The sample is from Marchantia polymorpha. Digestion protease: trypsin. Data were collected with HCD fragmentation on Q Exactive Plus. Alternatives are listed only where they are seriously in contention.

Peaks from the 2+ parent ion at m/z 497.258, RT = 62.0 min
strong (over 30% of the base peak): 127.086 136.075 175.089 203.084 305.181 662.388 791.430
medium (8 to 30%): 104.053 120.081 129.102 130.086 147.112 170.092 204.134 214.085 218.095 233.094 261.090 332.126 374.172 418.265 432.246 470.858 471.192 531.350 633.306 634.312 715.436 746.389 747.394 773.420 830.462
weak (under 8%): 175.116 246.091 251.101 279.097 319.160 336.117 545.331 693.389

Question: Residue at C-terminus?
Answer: Lysine, K.

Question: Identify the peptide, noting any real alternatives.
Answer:
1) AMEMILTGK 0.99

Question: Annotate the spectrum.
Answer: {"y1": 147.112, "y2": 204.134, "y3": 305.181, "y4": 418.265, "y5": 531.350, "y6": 662.388, "y7": 791.430, "b2": 203.084, "b3": 332.126, "y1-H2O": 129.102, "y1-NH3": 130.086, "y7-H2O": 773.420, "a2": 175.089, "int. ME-CO": 233.094, "int. ME": 261.090, "int. EMI": 374.172, "M immonium": 104.053}

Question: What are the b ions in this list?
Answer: b2 and b3.

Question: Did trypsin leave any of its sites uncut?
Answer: Zero missed sites.

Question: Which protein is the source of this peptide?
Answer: Probable enoyl-CoA hydratase, mitochondrial (Mp_6g19510, A0AAF6BTU4), residues 253 to 261; the same sequence is also encoded elsewhere (other genes: 1).